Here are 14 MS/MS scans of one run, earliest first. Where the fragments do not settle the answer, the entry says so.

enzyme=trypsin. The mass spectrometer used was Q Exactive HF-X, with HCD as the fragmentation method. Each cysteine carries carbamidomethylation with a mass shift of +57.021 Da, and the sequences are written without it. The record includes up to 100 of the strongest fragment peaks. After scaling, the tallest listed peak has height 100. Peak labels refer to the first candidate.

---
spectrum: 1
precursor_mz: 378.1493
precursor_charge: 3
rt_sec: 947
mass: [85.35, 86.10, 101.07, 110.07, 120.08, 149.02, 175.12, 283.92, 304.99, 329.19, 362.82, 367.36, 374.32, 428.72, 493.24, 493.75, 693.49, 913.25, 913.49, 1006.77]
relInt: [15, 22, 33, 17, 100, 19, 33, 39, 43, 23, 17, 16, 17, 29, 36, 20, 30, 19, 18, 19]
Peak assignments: no ion series assigned
First choice: unknown

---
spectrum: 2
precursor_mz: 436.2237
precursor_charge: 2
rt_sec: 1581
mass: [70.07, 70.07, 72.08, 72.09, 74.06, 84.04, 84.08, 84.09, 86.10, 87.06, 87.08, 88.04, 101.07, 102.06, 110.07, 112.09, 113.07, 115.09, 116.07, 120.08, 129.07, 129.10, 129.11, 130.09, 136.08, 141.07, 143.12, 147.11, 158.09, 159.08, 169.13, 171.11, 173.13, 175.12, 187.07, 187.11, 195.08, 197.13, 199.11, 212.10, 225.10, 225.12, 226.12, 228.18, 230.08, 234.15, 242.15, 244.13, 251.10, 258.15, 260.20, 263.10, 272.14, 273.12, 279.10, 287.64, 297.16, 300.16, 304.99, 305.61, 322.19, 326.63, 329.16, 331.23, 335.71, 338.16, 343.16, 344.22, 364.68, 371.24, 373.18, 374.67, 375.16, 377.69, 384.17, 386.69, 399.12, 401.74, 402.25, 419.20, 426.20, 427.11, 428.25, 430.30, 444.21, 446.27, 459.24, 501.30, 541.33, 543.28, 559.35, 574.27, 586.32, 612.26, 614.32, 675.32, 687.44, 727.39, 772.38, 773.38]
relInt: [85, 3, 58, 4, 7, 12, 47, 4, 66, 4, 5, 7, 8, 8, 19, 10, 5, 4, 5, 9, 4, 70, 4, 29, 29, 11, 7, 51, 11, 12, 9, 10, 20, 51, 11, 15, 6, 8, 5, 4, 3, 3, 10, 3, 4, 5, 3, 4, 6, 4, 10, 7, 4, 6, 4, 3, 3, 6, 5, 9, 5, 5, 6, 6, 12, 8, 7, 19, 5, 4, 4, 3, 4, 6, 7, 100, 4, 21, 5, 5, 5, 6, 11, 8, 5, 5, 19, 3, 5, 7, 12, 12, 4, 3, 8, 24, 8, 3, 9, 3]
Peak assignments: y1 +R (175.12); y2 +F (322.19); y3 +H (459.24); y4 +D (574.27); y4++ (287.64); y5 +T (675.32); y5++ (338.16); y6++ +P (386.69); b2 +VP (197.13); y1-NH3 (158.09); y5-H2O++ (329.16); y6-H2O++ (377.69); a2 (169.13); immonium P (70.07); immonium V (72.08); immonium T (74.06); immonium D (88.04); immonium H (110.07); immonium R-NH3 (112.09); immonium F (120.08); immonium R (129.11)
First choice: VPTDHFR
Certainty: 0.90
Chemical formula: C39H58N12O11
Mass error: -2.2 ppm

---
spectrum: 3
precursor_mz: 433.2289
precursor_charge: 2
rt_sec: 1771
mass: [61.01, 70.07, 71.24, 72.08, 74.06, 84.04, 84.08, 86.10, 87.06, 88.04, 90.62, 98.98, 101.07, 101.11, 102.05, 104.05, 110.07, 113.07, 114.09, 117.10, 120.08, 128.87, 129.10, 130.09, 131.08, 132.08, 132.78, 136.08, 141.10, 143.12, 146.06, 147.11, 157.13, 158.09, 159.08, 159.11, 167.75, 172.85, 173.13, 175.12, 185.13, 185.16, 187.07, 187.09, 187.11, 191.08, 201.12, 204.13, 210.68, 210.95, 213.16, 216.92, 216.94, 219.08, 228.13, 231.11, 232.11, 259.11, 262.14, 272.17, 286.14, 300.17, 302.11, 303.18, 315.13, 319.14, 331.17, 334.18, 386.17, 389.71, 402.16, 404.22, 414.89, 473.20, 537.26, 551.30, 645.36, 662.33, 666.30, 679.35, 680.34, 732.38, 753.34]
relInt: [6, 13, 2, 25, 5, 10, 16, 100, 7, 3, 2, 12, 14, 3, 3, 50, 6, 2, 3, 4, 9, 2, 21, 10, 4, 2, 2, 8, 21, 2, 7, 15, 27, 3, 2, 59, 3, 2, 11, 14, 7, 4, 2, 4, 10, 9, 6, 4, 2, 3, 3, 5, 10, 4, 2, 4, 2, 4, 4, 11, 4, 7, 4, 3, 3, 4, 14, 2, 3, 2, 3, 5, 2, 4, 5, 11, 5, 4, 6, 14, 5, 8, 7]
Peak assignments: y1 +R (175.12); y2 +Q (303.18); y3 +T (404.22); y4 +F (551.30); y5 +Q (679.35); y6++ +V (389.71); b2 +SV (187.11); y1-NH3 (158.09); y5-NH3 (662.33); y5-H2O++ (331.17); a2 (159.11); immonium V (72.08); immonium T (74.06); immonium Q-NH3 (84.04); immonium Q (101.07); immonium F (120.08)
First choice: SVQFTQR
Certainty: 0.90
Chemical formula: C37H60N12O12
Mass error: -2.4 ppm

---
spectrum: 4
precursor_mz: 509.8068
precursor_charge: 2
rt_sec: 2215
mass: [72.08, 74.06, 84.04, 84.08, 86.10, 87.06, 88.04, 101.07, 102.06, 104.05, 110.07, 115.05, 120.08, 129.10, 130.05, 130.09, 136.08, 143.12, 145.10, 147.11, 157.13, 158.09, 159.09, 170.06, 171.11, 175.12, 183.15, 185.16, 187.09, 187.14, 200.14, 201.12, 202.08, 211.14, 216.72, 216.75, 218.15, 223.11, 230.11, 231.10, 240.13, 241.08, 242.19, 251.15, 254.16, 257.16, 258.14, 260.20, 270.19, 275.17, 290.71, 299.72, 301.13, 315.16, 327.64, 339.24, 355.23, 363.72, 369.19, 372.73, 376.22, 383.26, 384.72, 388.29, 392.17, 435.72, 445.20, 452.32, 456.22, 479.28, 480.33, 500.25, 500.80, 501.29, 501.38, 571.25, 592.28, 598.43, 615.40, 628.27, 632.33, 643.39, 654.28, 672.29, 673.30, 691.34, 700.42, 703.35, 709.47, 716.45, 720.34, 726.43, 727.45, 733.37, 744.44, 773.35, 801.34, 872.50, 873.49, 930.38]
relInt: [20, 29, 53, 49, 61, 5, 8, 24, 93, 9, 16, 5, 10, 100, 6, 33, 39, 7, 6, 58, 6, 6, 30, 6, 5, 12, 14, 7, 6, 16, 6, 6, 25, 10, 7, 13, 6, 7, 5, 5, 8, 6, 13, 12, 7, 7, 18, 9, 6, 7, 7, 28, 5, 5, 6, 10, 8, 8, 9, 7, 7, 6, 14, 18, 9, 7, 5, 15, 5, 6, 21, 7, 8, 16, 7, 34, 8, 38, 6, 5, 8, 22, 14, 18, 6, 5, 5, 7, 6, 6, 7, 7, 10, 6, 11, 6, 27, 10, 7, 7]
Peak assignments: y1 +K (147.11); y2 +Q (275.17); y3 +T (376.22); b2 +RL (270.19); b4 +PI (480.33); b5 +Y (643.39); b6 +T (744.44); b7 +Q (872.50); y1-H2O (129.10); y1-NH3 (130.09); y2-H2O (257.16); y2-NH3 (258.14); b6-H2O (726.43); b6-H2O++ (363.72); a5 (615.40); precursor-H2O++ (500.80); precursor-NH3++ (501.29); immonium T (74.06); immonium Q-NH3 (84.04); immonium K-NH3 (84.08); immonium L/I (86.10); immonium Q (101.07); immonium Y (136.08)
First choice: RLPIYTQK
Certainty: 0.75

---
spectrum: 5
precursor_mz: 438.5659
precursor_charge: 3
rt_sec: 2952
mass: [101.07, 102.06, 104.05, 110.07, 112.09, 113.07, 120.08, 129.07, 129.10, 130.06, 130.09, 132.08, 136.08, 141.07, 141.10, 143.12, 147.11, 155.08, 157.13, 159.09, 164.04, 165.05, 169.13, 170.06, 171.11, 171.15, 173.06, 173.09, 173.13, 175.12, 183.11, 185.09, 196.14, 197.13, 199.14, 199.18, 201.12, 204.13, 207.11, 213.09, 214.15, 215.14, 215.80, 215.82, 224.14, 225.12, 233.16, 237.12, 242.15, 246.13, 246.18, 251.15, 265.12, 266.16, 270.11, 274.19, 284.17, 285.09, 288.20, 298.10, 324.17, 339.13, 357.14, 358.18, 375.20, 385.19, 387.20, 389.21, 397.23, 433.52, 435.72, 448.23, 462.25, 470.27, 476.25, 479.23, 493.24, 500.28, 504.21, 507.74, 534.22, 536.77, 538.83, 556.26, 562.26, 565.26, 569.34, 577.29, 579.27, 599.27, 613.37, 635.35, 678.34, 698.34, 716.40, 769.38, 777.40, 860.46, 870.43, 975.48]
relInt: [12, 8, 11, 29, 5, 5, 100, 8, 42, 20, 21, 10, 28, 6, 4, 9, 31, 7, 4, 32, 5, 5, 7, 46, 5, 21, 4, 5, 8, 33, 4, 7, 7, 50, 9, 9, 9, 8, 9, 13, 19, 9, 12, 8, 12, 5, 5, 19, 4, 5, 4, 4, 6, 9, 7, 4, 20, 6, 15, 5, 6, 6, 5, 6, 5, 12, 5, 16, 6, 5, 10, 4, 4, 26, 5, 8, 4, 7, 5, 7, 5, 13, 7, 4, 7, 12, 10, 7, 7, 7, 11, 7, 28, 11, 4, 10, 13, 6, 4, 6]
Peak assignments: y1 +K (147.11); y2 +H (284.17); y4 +SV (470.27); y5 +V (569.34); y6 +F (716.40); y8 +GS (860.46); y9 +D (975.48); y10++ +P (536.77); y10+++ (358.18); b2 +QL (242.15); y1-H2O (129.10); y1-NH3 (130.09); y2-H2O (266.16); y9-H2O++ (479.23); b2-H2O (224.14); b2-NH3 (225.12); b5-H2O (493.24); a1 (101.07); a2 (214.15); internal-PDG (270.11); internal-SVH (324.17); internal-PDGS (357.14); internal-PDGSF (504.21); immonium H (110.07); immonium F (120.08)
First choice: QLPDGSFVSVHK
Certainty: 0.98
Chemical formula: C59H92N16O18
Mass error: -1.3 ppm

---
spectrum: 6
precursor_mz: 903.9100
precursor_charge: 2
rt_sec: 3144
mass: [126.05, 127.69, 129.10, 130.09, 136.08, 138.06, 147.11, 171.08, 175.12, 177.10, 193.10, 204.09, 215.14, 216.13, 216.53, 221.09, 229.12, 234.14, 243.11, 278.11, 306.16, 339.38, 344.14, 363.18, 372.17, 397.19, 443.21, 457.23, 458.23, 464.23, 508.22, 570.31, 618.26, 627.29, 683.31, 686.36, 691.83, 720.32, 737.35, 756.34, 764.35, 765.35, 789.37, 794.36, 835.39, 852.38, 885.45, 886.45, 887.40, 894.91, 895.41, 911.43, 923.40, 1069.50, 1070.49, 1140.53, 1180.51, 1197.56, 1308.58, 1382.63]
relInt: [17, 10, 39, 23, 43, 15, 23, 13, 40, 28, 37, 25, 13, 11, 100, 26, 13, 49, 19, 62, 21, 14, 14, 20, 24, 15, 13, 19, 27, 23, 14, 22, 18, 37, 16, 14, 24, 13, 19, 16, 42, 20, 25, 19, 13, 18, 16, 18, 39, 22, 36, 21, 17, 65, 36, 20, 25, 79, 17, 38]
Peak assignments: no ion series assigned
First choice: not identified

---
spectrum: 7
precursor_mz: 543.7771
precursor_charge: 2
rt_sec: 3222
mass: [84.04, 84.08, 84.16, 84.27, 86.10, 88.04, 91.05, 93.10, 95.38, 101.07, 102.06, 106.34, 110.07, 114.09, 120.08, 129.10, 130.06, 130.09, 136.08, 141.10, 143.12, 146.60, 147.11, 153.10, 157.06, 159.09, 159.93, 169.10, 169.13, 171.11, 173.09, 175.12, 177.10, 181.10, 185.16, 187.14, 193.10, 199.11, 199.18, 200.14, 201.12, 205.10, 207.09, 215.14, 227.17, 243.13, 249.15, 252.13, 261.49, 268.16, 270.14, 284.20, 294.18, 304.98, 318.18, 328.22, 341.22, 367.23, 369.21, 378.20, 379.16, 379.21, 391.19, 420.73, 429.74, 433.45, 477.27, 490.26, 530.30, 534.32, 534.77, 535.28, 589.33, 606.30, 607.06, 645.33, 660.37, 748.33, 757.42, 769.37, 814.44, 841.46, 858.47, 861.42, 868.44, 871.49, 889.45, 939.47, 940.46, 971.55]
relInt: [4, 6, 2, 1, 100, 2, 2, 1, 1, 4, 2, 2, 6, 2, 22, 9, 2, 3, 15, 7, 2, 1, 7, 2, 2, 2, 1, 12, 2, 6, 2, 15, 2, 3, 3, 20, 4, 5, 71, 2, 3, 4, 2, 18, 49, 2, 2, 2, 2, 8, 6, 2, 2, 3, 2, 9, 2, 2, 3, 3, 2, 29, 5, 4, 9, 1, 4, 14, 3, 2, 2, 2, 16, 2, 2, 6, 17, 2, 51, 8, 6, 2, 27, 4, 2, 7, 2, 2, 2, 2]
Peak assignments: y1 +K (147.11); y4 +GSS (378.20); y5 +V (477.27); y6 +E (606.30); y7 +Y (769.37); y9 +GI (939.47); b2 +FG (205.10); b3 +I (318.18); y1-H2O (129.10); y1-NH3 (130.09); a2 (177.10); precursor-H2O++ (534.77); immonium E-H2O (84.04); immonium K-NH3 (84.08); immonium L/I (86.10); immonium E (102.06); immonium F (120.08); immonium Y (136.08)
First choice: FGIYEVGSSK
Certainty: 0.90
Chemical formula: C50H75N11O16
Mass error: +0.3 ppm
Another precursor seems to contribute: LITPAVVSER, charge 2, m/z 542.82; its peaks: y1 (175.12); b2 (227.17); b3 (328.22); y3 (391.19); y4 (490.26); y5 (589.33); y6 (660.37); y7 (757.42); y8 (858.47); y9 (971.55)

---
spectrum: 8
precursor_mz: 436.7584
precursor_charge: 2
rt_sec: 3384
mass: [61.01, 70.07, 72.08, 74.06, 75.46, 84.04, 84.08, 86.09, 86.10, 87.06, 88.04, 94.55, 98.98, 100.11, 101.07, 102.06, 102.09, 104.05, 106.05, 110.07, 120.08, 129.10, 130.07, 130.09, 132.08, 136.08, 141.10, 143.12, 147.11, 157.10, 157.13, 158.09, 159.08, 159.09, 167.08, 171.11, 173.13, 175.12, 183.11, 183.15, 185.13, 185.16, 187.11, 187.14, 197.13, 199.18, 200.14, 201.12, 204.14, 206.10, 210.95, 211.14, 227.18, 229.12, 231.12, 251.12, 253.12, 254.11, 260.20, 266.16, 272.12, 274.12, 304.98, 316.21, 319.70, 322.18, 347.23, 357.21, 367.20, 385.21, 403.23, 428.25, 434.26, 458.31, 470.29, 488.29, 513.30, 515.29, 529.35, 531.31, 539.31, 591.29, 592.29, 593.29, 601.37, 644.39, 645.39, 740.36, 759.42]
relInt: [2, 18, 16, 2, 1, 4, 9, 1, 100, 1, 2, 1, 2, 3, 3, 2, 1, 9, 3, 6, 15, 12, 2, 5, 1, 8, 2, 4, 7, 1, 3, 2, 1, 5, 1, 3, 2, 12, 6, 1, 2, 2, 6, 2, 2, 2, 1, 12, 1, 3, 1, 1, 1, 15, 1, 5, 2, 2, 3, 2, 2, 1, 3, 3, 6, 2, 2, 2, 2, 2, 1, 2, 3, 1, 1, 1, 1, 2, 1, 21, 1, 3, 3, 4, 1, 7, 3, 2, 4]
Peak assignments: y1 +K (147.11); y2 +L (260.20); y3 +S (347.23); y4 +S (434.26); y5 +P (531.31); y5++ (266.16); y6 +L (644.39); y7 +D (759.42); b2 +LD (229.12); y1-H2O (129.10); y1-NH3 (130.09); a2 (201.12); internal-LP-CO (183.15); internal-LP (211.14); internal-PSS-H2O (254.11); internal-PSS (272.12); internal-LPSS (385.21); immonium P (70.07); immonium K-NH3 (84.08); immonium L/I (86.10); immonium D (88.04)
First choice: LDLPSSLK
Certainty: 0.98
Chemical formula: C39H69N9O13
Mass error: +0.9 ppm

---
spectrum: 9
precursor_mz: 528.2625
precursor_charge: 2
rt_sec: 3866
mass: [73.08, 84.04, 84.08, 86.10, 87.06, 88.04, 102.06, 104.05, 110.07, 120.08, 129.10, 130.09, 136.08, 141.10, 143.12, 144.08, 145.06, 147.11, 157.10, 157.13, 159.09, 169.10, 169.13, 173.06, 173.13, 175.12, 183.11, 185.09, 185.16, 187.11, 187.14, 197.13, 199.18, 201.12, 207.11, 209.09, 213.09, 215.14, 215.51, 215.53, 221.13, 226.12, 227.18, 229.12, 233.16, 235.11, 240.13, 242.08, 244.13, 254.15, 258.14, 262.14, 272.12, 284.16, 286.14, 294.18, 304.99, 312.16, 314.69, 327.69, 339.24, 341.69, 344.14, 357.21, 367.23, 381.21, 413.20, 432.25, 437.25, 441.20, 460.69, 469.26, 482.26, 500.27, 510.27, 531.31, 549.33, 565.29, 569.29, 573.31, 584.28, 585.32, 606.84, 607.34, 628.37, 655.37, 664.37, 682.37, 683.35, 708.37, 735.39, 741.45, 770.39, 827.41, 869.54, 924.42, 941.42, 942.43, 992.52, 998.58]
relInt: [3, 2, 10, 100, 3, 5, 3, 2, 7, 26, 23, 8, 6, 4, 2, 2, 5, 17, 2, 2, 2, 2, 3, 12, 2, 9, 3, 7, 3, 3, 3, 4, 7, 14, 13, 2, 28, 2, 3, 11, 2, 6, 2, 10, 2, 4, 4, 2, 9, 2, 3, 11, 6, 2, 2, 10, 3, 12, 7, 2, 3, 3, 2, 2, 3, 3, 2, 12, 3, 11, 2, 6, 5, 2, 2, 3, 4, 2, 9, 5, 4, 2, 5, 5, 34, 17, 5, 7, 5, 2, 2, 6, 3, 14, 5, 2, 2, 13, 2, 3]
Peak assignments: y1 +R (175.12); y3 +FF (469.26); y4 +D (584.28); y5 +V (683.35); y7 +GS (827.41); y8 +D (942.43); b2 +LD (229.12); b3 +G (286.14); y8-H2O (924.42); a2 (201.12); a3 (258.14); internal-GSV-H2O (226.12); internal-GSV (244.13); immonium L/I (86.10); immonium D (88.04); immonium F (120.08)
First choice: LDGSVDFFR
Certainty: 0.95
Chemical formula: C48H70N12O15
Mass error: +2.0 ppm

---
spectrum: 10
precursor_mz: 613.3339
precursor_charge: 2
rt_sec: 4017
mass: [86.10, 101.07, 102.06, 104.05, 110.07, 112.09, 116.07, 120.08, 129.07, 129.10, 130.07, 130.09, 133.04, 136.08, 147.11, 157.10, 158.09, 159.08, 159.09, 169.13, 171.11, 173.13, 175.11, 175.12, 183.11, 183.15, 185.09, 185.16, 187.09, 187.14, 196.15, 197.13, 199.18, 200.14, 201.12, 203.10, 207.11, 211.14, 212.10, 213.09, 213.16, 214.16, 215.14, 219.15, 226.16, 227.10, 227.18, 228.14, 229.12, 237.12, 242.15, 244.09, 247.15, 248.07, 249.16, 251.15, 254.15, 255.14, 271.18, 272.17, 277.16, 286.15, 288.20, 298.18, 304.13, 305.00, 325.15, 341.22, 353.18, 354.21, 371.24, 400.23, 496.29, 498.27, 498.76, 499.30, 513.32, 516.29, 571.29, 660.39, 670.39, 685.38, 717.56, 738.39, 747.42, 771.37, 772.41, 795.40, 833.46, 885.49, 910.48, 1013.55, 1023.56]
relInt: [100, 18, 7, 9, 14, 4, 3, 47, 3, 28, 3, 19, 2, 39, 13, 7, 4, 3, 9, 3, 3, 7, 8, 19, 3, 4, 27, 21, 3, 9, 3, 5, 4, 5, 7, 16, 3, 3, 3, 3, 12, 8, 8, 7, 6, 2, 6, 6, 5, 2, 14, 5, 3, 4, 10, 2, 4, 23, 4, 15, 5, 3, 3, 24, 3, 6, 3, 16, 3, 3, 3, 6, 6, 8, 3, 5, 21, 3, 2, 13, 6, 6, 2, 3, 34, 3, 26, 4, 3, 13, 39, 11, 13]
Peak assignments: y1 +R (175.12); y4 +PLQ (513.32); y5 +F (660.39); y6 +S (747.42); y7 +Y (910.48); y8 +L (1023.56); b2 +TT (203.10); y1-NH3 (158.09); y2-NH3 (286.15); y4-NH3 (496.29); b2-H2O (185.09); b3-H2O (298.18); a2 (175.11); internal-PL-CO (183.15); internal-TL-CO (187.14); internal-TL-H2O (197.13); internal-PL (211.14); internal-LQ-CO (214.16); internal-TL (215.14); internal-LQ (242.15); internal-LY-CO (249.16); internal-LY (277.16); immonium L/I (86.10); immonium Q (101.07); immonium R-NH3 (112.09); immonium F (120.08); immonium Y (136.08)
First choice: TTLYSFPLQR
Certainty: 0.95
Chemical formula: C57H88N14O16
Mass error: +2.4 ppm

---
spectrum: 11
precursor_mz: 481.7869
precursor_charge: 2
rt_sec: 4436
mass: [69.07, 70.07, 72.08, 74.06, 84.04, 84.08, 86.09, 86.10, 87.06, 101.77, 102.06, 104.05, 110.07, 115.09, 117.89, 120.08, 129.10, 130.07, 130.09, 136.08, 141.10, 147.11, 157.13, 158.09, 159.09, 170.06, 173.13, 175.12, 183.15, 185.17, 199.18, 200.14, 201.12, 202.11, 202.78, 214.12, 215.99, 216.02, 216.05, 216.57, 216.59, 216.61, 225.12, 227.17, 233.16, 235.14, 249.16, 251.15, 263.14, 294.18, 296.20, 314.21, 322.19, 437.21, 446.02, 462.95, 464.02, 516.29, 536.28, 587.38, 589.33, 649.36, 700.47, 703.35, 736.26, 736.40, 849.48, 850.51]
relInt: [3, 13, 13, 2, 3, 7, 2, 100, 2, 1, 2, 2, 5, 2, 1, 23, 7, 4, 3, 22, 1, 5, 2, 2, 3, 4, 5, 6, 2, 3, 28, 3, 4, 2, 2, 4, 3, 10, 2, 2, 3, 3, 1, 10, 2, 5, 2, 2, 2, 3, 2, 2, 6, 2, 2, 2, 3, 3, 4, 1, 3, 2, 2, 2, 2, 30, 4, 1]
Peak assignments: y2 +RF (322.19); y3 +D (437.21); y4 +V (536.28); y5 +L (649.36); y6 +S (736.40); y7 +L (849.48); b2 +IL (227.17); b3 +S (314.21); b3-H2O (296.20); a2 (199.18); internal-LS-CO (173.13); internal-LS (201.12); immonium V (72.08); immonium L/I (86.10); immonium F (120.08)
First choice: ILSLVDRF
Certainty: 0.90
Chemical formula: C45H75N11O12
Mass error: -0.4 ppm

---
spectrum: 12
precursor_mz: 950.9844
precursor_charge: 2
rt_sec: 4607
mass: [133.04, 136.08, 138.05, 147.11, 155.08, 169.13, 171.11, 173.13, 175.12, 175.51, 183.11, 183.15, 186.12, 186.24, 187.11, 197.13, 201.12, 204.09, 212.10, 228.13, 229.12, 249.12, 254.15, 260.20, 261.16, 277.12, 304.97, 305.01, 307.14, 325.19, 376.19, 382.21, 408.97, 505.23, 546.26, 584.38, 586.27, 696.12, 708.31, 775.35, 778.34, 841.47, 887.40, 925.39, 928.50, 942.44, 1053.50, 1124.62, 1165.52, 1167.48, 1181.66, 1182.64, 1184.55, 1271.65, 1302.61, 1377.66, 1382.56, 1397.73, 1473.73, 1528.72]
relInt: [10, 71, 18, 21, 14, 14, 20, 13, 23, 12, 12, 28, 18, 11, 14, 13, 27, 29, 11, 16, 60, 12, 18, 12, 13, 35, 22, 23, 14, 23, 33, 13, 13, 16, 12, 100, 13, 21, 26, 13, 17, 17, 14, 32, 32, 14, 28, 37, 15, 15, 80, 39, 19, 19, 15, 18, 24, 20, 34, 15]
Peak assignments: y1 +K (147.11); y2 +L (260.20); y5 +PNL (584.38); y8 +AAD (841.47); y9 +S (928.50); y11 +PV (1124.62); y12 +G (1181.66); b2 +DL (229.12); b3 +F (376.19); b4 +E (505.23); b15 (1528.72); b12-H2O (1184.55); a2 (201.12); internal-GPV (254.15); internal-PNL (325.19); internal-QGPV (382.21)
First choice: DLFESQGPVSAADPNLLK
Certainty: 0.99
Chemical formula: C84H133N21O29
Mass error: -1.9 ppm

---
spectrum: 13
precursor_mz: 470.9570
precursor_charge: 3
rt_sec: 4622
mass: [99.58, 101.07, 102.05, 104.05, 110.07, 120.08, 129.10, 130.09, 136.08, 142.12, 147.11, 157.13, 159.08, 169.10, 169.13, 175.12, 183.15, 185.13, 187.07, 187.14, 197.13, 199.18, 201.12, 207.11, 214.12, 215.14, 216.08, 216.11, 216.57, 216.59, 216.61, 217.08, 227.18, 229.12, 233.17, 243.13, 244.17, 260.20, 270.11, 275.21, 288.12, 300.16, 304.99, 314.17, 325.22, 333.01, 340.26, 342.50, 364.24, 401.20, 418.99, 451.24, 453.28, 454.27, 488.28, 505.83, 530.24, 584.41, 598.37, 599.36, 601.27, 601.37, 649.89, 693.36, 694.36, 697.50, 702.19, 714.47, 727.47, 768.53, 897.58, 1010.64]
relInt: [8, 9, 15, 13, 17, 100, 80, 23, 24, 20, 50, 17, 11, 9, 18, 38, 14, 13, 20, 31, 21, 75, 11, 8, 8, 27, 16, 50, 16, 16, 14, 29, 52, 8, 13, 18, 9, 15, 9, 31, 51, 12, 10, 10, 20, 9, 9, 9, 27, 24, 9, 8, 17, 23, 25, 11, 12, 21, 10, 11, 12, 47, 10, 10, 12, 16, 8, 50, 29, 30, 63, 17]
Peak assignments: y1 +K (147.11); y2 +K (275.21); y5 +LPV (584.41); y6 +L (697.50); y7 +A (768.53); y8 +E (897.58); y9 +L (1010.64); y9++ (505.83); b2 +IT (215.14); b4 +DA (401.20); y1-H2O (129.10); y1-NH3 (130.09); b2-H2O (197.13); a2 (187.14); internal-TDA (288.12); internal-DAL (300.16); internal-ALE (314.17); internal-PVK (325.22); immonium E (102.05)
First choice: ITDALEALLPVKK
Certainty: 0.98
Chemical formula: C65H115N15O19
Mass error: -0.1 ppm

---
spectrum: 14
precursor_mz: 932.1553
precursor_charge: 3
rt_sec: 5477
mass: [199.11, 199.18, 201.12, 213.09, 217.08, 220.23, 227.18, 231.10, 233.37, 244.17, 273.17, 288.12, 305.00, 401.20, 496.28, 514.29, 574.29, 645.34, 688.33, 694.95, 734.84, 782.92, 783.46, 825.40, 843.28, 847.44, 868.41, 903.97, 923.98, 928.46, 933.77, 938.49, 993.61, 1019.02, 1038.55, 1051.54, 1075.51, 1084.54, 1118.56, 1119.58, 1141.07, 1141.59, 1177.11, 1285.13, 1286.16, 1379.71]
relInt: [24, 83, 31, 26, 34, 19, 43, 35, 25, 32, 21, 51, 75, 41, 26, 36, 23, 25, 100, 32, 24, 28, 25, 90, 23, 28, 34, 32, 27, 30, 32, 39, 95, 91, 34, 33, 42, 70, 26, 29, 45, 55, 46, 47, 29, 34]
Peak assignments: y5 (574.29); y7 +GG (688.33); y8 +H (825.40); y9 +L (938.49); y10 +L (1051.54); y15++ (782.92); y16++ +E (847.44); y17++ +L (903.97); y19++ +TE (1019.02); y20++ +M (1084.54); y21++ +L (1141.07); b2 +LL (227.18); b5 +SEA (514.29); b5-H2O (496.28); a2 (199.18); internal-LS (201.12); internal-TE-H2O (213.09); internal-SE (217.08); internal-TE (231.10); internal-SEA (288.12); internal-LSEA (401.20)
First choice: LLSEALMTELEANQSILLHGGPQSSR
Certainty: 0.90
Chemical formula: C119H200N34O41S
Mass error: +3.9 ppm